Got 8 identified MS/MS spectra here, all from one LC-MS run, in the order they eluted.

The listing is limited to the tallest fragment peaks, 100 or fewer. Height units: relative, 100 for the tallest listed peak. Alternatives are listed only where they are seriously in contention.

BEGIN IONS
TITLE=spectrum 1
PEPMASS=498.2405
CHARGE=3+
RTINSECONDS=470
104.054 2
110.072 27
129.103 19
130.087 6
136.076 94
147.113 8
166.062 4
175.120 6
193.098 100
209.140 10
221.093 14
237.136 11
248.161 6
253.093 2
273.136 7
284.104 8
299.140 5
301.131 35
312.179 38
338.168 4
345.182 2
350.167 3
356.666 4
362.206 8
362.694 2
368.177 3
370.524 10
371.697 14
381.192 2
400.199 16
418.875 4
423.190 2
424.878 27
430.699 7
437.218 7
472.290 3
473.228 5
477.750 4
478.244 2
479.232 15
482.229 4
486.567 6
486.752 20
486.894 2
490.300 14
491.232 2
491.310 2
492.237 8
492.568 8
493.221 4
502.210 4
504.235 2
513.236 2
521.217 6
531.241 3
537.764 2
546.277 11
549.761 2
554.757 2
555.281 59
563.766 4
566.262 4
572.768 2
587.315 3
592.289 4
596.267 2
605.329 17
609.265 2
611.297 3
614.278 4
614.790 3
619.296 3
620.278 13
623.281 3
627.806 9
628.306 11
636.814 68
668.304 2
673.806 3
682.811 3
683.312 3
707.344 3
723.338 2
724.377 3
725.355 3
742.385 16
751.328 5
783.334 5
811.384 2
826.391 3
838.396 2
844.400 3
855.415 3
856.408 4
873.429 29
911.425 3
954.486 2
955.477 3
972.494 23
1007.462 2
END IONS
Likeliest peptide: GYYHVMHDKNTK [secure, 99%]
Precursor mass error: +4.5 ppm
Protein: Cytochrome c3 (DVU_3171, P00131)
Position in protein: 86-97
Identified fragments:
* 104.054 = Imm-M
* 110.072 = Imm-H
* 129.103 = y1-H2O
* 130.087 = y1-NH3
* 136.076 = Imm-Y
* 147.113 = y1
* 193.098 = a2
* 209.140 = HV-CO internal
* 221.093 = b2
* 237.136 = HV internal
* 248.161 = y2
* 253.093 = HD internal
* 273.136 = YH-CO internal
* 301.131 = YH internal
* 345.182 = y3-NH3
* 362.206 = y3
* 362.694 = y6-H2O 2+
* 368.177 = HVM internal
* 370.524 = y9 3+
* 371.697 = y6 2+
* 381.192 = HDK internal
* 400.199 = YHV internal
* 424.878 = y10 3+
* 437.218 = y7 2+
* 472.290 = y4-H2O
* 477.750 = y8-H2O 2+
* 478.244 = y8-NH3 2+
* 479.232 = y11 3+
* 486.752 = y8 2+
* 490.300 = y4
* 492.237 = prec-H2O 3+
* 492.568 = prec-NH3 3+
* 493.221 = a4
* 502.210 = b8 2+
* 521.217 = b4
* 531.241 = YHVM internal
* 546.277 = y9-H2O 2+
* 555.281 = y9 2+
* 566.262 = b9 2+
* 587.315 = y5-H2O
* 592.289 = a5
* 605.329 = y5
* 614.278 = b10-H2O 2+
* 620.278 = b5
* 623.281 = b10 2+
* 627.806 = y10-H2O 2+
* 628.306 = y10-NH3 2+
* 636.814 = y10 2+
* 673.806 = b11 2+
* 724.377 = y6-H2O
* 725.355 = y6-NH3
* 742.385 = y6
* 751.328 = b6
* 855.415 = y7-H2O
* 856.408 = y7-NH3
* 873.429 = y7
* 954.486 = y8-H2O
* 955.477 = y8-NH3
* 972.494 = y8

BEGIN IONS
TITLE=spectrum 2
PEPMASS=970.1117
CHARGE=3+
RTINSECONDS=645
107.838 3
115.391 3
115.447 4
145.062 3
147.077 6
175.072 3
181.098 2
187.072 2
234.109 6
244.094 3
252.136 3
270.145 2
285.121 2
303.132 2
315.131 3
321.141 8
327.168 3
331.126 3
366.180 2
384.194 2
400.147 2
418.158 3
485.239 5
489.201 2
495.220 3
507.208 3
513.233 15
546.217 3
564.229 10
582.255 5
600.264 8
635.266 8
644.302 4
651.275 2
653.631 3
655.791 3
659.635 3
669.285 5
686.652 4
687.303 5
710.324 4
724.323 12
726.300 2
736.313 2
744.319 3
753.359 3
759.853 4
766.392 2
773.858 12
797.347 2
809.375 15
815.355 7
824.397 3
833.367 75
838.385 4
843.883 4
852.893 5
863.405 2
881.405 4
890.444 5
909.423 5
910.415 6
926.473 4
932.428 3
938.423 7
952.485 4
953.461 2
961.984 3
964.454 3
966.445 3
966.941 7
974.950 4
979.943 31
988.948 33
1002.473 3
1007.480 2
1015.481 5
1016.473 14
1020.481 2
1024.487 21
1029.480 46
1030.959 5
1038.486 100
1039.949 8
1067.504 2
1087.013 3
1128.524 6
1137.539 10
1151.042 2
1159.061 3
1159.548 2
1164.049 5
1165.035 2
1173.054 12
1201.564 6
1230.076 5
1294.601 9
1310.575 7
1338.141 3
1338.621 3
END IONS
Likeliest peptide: GATREEGHAASGADHVASGGGTVPTAGGESSGA [secure, 99%]
Precursor mass error: +5.3 ppm
Protein: Conserved domain protein (DVU_3320, Q725V5)
Position in protein: 94-126
Identified fragments:
* 145.062 = SG internal
* 147.077 = y2
* 175.072 = SS internal
* 187.072 = EG internal
* 234.109 = y3
* 244.094 = GAD internal
* 252.136 = PTA-H2O internal
* 270.145 = PTA internal
* 303.132 = y4-H2O
* 315.131 = AGGE internal
* 321.141 = y4
* 327.168 = PTAG internal
* 331.126 = SGAD internal
* 489.201 = y6-H2O
* 507.208 = y6
* 513.233 = PTAGGE internal
* 546.217 = y7-H2O
* 564.229 = y7
* 635.266 = y8
* 644.302 = b6
* 655.791 = b14 2+
* 724.323 = b15 2+
* 736.313 = y9
* 773.858 = b16 2+
* 809.375 = b17 2+
* 815.355 = y10-H2O
* 833.367 = y10
* 838.385 = b8
* 843.883 = b18-H2O 2+
* 852.893 = b18 2+
* 881.405 = b19 2+
* 909.423 = b9
* 932.428 = y11
* 938.423 = b21 2+
* 979.943 = b22-H2O 2+
* 988.948 = b22 2+
* 1015.481 = y12-H2O
* 1029.480 = b23-H2O 2+
* 1038.486 = b23 2+
* 1087.013 = b24 2+
* 1128.524 = b25-H2O 2+
* 1137.539 = b25 2+
* 1164.049 = b26-H2O 2+
* 1173.054 = b26 2+
* 1201.564 = b27 2+
* 1230.076 = b28 2+
* 1294.601 = b29 2+
* 1310.575 = b14

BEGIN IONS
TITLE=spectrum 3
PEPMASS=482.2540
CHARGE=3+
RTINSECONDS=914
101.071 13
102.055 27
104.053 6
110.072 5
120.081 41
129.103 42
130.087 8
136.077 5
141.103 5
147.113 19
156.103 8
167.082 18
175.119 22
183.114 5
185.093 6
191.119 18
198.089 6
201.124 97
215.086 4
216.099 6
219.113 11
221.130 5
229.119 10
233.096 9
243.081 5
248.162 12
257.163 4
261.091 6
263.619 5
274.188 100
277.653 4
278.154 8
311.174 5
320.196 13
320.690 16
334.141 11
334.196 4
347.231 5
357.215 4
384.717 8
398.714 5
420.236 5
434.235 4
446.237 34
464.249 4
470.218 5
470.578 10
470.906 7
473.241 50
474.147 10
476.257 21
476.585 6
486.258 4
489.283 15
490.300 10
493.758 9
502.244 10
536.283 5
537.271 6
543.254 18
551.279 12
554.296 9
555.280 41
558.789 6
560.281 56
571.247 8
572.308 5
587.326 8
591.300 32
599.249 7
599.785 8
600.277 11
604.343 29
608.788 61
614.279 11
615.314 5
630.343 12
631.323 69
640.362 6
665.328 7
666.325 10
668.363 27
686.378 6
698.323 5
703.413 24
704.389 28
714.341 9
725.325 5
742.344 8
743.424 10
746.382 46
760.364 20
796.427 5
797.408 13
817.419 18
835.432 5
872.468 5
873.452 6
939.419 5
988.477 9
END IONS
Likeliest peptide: QSIKDIEANGDVR [secure, 99%]
Precursor mass error: +5.8 ppm
Protein: Nucleic acid-binding protein, putative (DVU_2141, Q72A56)
Position in protein: 5-17
Identified fragments:
* 101.071 = a1
* 102.055 = Imm-E
* 175.119 = y1
* 198.089 = b2-H2O
* 216.099 = b2
* 257.163 = y2-NH3
* 274.188 = y2
* 277.653 = b5-H2O 2+
* 311.174 = b3-H2O
* 334.196 = b6-H2O 2+
* 357.215 = IKD internal
* 398.714 = b7-H2O 2+
* 434.235 = b8-H2O 2+
* 446.237 = y4
* 486.258 = KDIE internal
* 543.254 = y5-NH3
* 554.296 = b5-H2O
* 555.280 = b5-NH3
* 558.789 = y10 2+
* 560.281 = y5
* 572.308 = b5
* 631.323 = y6
* 668.363 = b6-NH3
* 742.344 = y7-H2O
* 760.364 = y7
* 796.427 = b7-H2O
* 797.408 = b7-NH3
* 873.452 = y8
* 988.477 = y9

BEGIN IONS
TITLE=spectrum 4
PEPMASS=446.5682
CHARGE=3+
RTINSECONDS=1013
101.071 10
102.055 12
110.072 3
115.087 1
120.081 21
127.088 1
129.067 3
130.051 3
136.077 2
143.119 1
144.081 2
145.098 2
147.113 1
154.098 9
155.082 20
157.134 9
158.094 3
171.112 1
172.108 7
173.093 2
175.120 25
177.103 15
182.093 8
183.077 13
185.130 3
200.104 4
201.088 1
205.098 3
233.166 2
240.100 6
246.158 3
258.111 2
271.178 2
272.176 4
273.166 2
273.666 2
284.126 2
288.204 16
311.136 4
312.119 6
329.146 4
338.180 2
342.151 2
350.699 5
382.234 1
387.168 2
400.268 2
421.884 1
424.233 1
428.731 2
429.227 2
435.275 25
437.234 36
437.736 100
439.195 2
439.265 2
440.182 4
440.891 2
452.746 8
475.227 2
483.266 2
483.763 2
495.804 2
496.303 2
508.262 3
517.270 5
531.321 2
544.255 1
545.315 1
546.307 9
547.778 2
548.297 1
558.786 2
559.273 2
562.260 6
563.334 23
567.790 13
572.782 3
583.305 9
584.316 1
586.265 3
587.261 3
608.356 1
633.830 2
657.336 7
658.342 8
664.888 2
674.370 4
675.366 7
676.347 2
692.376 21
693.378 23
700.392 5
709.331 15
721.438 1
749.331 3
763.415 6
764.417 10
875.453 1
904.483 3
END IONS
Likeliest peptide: ATAESDRAFTLR [secure, 99%]
Precursor mass error: +6.9 ppm
Protein: RNA polymerase-binding transcription factor DksA (dksA, Q72A47)
Position in protein: 45-56
Identified fragments:
* 102.055 = Imm-E
* 120.081 = Imm-F
* 145.098 = a2
* 155.082 = b2-H2O
* 158.094 = y1-NH3
* 173.093 = b2
* 175.120 = y1
* 271.178 = y2-NH3
* 288.204 = y2
* 382.234 = y6 2+
* 440.891 = prec-NH3 3+
* 475.227 = b9 2+
* 483.266 = y8 2+
* 483.763 = y8 2+ iso1
* 583.305 = y10 2+
* 633.830 = y11 2+
Likely co-fragmented peptide: QAEQFLR, charge 2, m/z 446.24; its peaks: b2 200.104, b3 329.146, y3 435.275, y4 563.334, y5 692.376, y6 763.415

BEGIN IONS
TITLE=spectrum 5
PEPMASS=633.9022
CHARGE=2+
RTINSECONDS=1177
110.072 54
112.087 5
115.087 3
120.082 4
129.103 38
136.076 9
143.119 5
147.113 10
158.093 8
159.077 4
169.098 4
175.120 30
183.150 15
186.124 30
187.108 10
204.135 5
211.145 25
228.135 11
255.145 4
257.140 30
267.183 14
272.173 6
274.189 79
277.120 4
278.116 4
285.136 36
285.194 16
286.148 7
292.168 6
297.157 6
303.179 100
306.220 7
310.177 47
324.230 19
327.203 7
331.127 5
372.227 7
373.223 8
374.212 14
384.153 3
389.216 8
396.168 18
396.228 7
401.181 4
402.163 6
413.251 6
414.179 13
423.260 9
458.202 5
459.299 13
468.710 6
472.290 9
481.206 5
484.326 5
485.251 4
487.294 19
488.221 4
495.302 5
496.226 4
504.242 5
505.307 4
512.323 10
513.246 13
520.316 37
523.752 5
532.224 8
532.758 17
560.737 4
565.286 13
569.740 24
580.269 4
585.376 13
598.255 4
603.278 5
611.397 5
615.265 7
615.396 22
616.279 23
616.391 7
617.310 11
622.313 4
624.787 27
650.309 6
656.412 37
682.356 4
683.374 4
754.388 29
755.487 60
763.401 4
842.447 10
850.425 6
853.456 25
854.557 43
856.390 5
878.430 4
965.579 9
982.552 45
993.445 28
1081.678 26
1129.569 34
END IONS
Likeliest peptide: GKVQVVAIVTPR [secure, 99%]
Precursor mass error: +6.2 ppm
Protein: Formate dehydrogenase, alpha subunit, selenocysteine-containing (fdnG-2, Q728X0)
Position in protein: 933-944
Identified fragments:
* 112.087 = Imm-R-NH3
* 158.093 = y1-NH3
* 169.098 = b2-NH3
* 175.120 = y1
* 186.124 = b2
* 255.145 = y2-NH3
* 267.183 = b3-H2O
* 272.173 = y2
* 285.194 = b3
* 327.203 = VQV internal
* 373.223 = y3
* 396.228 = b4-NH3
* 413.251 = b4
* 472.290 = y4
* 484.326 = a5
* 495.302 = b5-NH3
* 512.323 = b5
* 585.376 = y5
* 611.397 = b6
* 656.412 = y6
* 755.487 = y7
* 854.557 = y8
* 965.579 = y9-NH3
* 1081.678 = y10
Likely co-fragmented peptide: HFEVHLDDVR, charge 2, m/z 633.82; its peaks: y2 274.189, b2 285.136, y3 389.216, b3 414.179, y4 504.242, b4 513.246, b5 650.309, y6 754.388, y7 853.456, b8 993.445, y9 1129.569

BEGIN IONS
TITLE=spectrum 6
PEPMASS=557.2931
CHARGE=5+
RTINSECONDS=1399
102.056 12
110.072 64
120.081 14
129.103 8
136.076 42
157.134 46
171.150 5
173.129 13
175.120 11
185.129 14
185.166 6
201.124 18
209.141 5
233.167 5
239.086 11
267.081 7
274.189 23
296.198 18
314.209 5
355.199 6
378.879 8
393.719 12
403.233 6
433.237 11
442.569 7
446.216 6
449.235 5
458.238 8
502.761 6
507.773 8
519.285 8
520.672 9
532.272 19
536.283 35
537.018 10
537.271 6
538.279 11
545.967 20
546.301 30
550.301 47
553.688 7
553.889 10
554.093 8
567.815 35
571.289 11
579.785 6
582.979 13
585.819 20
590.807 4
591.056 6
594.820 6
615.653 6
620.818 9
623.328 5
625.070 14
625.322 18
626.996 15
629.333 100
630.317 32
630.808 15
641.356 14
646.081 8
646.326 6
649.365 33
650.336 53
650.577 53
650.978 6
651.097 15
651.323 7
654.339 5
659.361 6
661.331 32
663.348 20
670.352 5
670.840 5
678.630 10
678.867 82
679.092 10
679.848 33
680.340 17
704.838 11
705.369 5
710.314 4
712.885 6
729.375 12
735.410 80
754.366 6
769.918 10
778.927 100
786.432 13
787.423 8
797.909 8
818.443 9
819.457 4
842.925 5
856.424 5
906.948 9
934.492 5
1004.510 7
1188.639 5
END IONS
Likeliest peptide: ALTHFRPDHIHVVTNEEHVFEVR [secure, 99%]
Precursor mass error: +6.9 ppm
Protein: mannose-1-phosphate guanylyltransferase (DVU_0697, Q72E81)
Position in protein: 50-72
Identified fragments:
* 102.056 = Imm-E
* 110.072 = Imm-H
* 120.081 = Imm-F
* 157.134 = a2
* 175.120 = y1
* 185.129 = b2
* 274.189 = y2
* 355.199 = b6-NH3 2+
* 393.719 = y6 2+
* 403.233 = y3
* 442.569 = b11 3+
* 449.235 = y7-H2O 2+
* 458.238 = y7 2+
* 532.272 = y13 3+
* 538.279 = b9 2+
* 550.301 = y4
* 553.688 = prec-H2O 5+
* 553.889 = prec-NH3 5+
* 554.093 = prec-NH3 5+ iso1
* 579.785 = y9 2+
* 585.819 = b10-H2O 2+
* 594.820 = b10 2+
* 615.653 = y15 3+
* 623.328 = b16 3+
* 630.317 = y10 2+
* 649.365 = y5
* 654.339 = b11-H2O 2+
* 663.348 = b11 2+
* 670.840 = y11-H2O 2+
* 679.848 = y11 2+
* 712.885 = b12 2+
* 729.375 = y12 2+
* 786.432 = y6
* 797.909 = y13 2+
* 934.492 = b16 2+
* 1188.639 = b10

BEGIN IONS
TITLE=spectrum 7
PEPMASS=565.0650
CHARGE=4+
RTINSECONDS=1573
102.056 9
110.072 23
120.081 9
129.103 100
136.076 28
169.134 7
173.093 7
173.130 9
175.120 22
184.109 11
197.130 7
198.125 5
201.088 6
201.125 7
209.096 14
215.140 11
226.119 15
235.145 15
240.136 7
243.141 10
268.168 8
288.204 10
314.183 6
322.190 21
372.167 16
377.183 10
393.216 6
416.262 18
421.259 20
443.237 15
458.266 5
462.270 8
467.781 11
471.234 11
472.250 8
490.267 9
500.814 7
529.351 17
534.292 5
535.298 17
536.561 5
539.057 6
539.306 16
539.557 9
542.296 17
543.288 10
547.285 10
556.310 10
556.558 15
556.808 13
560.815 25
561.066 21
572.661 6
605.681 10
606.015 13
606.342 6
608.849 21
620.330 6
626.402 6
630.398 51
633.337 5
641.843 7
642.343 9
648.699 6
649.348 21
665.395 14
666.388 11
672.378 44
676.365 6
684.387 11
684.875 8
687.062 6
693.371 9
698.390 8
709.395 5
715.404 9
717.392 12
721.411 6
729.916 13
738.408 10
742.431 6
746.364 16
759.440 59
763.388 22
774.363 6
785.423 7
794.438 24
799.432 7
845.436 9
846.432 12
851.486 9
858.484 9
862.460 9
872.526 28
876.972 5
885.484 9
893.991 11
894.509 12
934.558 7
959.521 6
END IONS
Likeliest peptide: NKAEVKEELSEKIETLQLR [probable, 90%]
Precursor mass error: -0.7 ppm
Protein: Prefoldin subunit beta (pfdB, Q6M0M5)
Position in protein: 65-83
Identified fragments:
* 102.056 = Imm-E
* 175.120 = y1
* 226.119 = b2-NH3
* 288.204 = y2
* 314.183 = b3
* 416.262 = y3
* 458.266 = LSEK internal
* 500.814 = y8 2+
* 529.351 = y4
* 536.561 = y18 4+
* 542.296 = b5
* 543.288 = b14 3+
* 560.815 = prec-NH3 4+
* 561.066 = prec-NH3 4+ iso1
* 572.661 = y14 3+
* 605.681 = y15 3+
* 606.015 = y15 3+ iso1
* 608.849 = y10 2+
* 630.398 = y5
* 648.699 = y16 3+
* 665.395 = y11 2+
* 672.378 = y17 3+
* 693.371 = b12 2+
* 721.411 = y12-NH3 2+
* 729.916 = y12 2+
* 759.440 = y6
* 785.423 = y13-H2O 2+
* 794.438 = y13 2+
* 799.432 = b7
* 858.484 = y14 2+
* 872.526 = y7

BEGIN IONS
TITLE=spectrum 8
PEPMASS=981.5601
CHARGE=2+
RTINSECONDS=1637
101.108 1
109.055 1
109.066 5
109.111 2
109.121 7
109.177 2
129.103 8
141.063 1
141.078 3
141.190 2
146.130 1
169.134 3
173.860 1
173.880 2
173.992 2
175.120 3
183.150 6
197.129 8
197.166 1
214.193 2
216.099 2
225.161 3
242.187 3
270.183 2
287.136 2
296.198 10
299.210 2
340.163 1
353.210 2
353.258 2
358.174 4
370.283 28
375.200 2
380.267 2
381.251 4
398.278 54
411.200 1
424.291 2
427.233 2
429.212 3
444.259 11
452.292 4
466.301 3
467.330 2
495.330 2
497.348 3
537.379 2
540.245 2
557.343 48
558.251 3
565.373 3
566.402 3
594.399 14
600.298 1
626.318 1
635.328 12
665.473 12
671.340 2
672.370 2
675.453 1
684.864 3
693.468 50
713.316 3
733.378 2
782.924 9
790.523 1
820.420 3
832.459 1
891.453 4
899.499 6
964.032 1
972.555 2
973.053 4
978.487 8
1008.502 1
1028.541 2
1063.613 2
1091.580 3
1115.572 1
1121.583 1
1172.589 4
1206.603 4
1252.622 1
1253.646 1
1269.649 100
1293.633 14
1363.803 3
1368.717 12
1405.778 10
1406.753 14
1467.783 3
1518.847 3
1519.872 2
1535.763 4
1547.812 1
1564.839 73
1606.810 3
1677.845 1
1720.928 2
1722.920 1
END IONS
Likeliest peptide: KLGVPVVPGSEGAVDIPTAR [secure, 99%]
Precursor mass error: +5.6 ppm
Protein: Pyruvate carboxylase (DVU_1834, Q72B06)
Position in protein: 128-147
Identified fragments:
* 101.108 = a1
* 169.134 = VP-CO internal
* 175.120 = y1
* 197.129 = VP internal
* 214.193 = a2
* 225.161 = b2-NH3
* 242.187 = b2
* 270.183 = LGV internal
* 296.198 = VPV internal
* 299.210 = b3
* 370.283 = a4
* 380.267 = b4-H2O
* 381.251 = b4-NH3
* 398.278 = b4
* 427.233 = y4-NH3
* 444.259 = y4
* 495.330 = b5
* 557.343 = y5
* 566.402 = a6
* 594.399 = b6
* 626.318 = y13-H2O 2+
* 635.328 = y13 2+
* 665.473 = a7
* 672.370 = y6
* 675.453 = b7-H2O
* 684.864 = y14 2+
* 693.468 = b7
* 782.924 = y16 2+
* 790.523 = b8
* 832.459 = y17 2+
* 899.499 = y9
* 972.555 = prec-H2O 2+
* 973.053 = prec-NH3 2+
* 1028.541 = y10
* 1063.613 = b11
* 1115.572 = y11
* 1172.589 = y12
* 1252.622 = y13-NH3
* 1269.649 = y13
* 1368.717 = y14
* 1405.778 = b15
* 1467.783 = y15
* 1518.847 = b16
* 1547.812 = y16-NH3
* 1564.839 = y16
* 1720.928 = y18
Likely co-fragmented peptide: SGAAAAEISDLSASSTAVAER, charge 2, m/z 982.49; its peaks: b3 216.099, b4 287.136, b5 358.174, y3 375.200, b6 429.212, b7 558.251, b8 671.340, y8 820.420, y9 891.453, y10 978.487, y11 1091.580, y12 1206.603, y13 1293.633, y15 1535.763, y17 1677.845

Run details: Organisms in this study: Nitratidesulfovibrio vulgaris str. Hildenborough and Methanococcus maripaludis S2. Protein cleavage by trypsin. The measurements used Orbitrap Exploris 480 as the mass spectrometer and HCD for fragmentation.